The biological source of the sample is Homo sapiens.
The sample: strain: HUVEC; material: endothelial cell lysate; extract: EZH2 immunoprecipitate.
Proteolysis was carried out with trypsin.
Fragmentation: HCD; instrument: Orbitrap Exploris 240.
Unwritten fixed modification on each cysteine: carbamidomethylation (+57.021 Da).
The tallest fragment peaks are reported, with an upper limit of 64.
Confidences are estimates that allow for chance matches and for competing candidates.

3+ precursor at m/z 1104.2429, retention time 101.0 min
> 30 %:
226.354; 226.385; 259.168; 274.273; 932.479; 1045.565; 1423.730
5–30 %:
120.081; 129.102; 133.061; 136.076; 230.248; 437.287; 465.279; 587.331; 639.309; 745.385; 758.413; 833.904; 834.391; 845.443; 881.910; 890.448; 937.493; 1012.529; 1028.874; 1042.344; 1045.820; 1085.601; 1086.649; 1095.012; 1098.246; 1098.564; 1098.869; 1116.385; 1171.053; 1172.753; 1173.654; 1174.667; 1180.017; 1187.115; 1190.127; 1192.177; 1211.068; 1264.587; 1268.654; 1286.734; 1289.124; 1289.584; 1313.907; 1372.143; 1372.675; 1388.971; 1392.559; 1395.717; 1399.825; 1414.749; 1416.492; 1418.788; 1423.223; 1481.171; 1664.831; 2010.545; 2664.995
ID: IITHPNFN[Deamidated]GNTLDNDIMLIKLSSPATLNSR
Match confidence: 0.50
Runners-up: IITHPNFNGN[Deamidated]TLDNDIMLIKLSSPATLNSR (0.15); IITHPNFNGNTLDN[Deamidated]DIMLIKLSSPATLNSR (0.10); IITHPNFNGNTLDNDIMLIKLSSPATLNSR via the M+1 peak (0.05)
Observed mass: 3309.707 Da
Fragment matches (top candidate): y9 = 932.479, y26²⁺ = 1423.730, y10 = 1045.565, parent-NH3³⁺ = 1098.564, y11 iso1 = 1174.667, y11 = 1173.654, b4 = 465.279, b21²⁺ = 1190.127, b15²⁺ = 834.391, imm F = 120.081, y8 = 845.443, y7 = 758.413, a4 = 437.287, parent-H2O³⁺ = 1098.246, y22²⁺ = 1187.115, y12 = 1286.734, y11²⁺ = 587.331, b16-H2O²⁺ = 881.910, b23-NH3²⁺ = 1268.654, y13 = 1399.825